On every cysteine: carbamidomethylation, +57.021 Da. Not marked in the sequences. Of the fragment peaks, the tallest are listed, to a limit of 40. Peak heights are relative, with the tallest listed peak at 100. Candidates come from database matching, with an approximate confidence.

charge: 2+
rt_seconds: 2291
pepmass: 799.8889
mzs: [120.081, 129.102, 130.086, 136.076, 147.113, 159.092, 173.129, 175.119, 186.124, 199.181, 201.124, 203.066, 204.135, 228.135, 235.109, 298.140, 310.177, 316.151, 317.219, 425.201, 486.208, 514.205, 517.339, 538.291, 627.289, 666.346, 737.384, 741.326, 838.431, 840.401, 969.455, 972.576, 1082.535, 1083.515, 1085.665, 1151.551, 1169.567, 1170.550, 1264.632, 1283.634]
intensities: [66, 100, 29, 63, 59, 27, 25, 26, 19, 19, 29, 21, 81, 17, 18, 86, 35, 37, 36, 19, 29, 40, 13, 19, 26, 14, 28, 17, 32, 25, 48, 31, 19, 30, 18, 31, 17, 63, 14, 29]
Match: DSILSNMTAQLDYK - 99%
Mods: none
Precursor mass error: -1.6 ppm
Intensity explained: 53%
Backbone bonds with an ion: 11 of 13
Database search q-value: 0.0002
Stretches of unproven order: D1-S2, N6-M7
Fragment annotation: 129.102 y(1)-18, 298.140 b(3)-18, 136.076 Y immonium, 1170.550 y(10), 147.113 y(1), 316.151 b(3), 310.177 y(2), 838.431 y(7), 1083.515 y(9), 1283.634 y(11), 130.086 y(1)-17, 201.124 int. SI, 737.384 y(6), 173.129 int. SI-28, 203.066 b(2), 425.201 y(3), 538.291 y(4), 666.346 y(5)

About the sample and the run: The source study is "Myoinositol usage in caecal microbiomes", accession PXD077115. organism=Gallus gallus. The study asks how gut bacteria of laying hens use myo-inositol, using anaerobic enrichment cultures from ileal and caecal digesta of three hens grown in minimal medium without myo-inositol, with unlabelled myo-inositol or with 13C-labelled myo-inositol. Cultures were sampled over a 36 h time course for metaproteomics with protein stable-isotope probing and 13C-NMR metabolomics. Enzyme: trypsin. Instrument: Q Exactive HF; fragmentation: HCD.